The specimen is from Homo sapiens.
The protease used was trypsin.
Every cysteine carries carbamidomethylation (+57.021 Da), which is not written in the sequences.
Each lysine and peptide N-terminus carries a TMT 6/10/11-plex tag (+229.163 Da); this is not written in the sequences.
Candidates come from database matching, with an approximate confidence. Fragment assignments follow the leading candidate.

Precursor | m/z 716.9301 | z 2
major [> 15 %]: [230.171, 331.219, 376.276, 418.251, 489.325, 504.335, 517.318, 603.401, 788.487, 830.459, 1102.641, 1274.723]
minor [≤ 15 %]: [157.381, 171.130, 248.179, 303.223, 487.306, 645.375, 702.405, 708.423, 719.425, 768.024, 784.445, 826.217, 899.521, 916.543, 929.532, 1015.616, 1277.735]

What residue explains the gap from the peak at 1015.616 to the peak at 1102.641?
gap=87.025; residue=serine (S); residue mass=87.032

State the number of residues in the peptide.
Peptide length = 9 residues.

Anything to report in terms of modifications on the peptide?
None.

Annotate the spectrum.
230.17 -> whole tag | 303.22 -> a(1) | 331.22 -> b(1) | 376.28 -> y(1) | 418.25 -> b(2) | 487.31 -> y(2)-NH3 | 489.33 -> a(3) | 504.34 -> y(2) | 517.32 -> b(3) | 603.40 -> y(3) | 645.38 -> b(4) | 702.41 -> b(5) | 708.42 -> precursor-NH3^2+ | 788.49 -> y(5) | 830.46 -> b(6) | 899.52 -> y(6)-NH3 | 916.54 -> y(6) | 929.53 -> b(7) | 1015.62 -> y(7) | 1102.64 -> y(8)

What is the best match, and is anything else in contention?
1. TSVQGQVQK: near certain

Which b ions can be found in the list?
b1, b2, b3, b4, b5, b6 and b7.

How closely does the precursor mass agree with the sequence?
+0.4 ppm, based on a calculated m/z of 716.9298.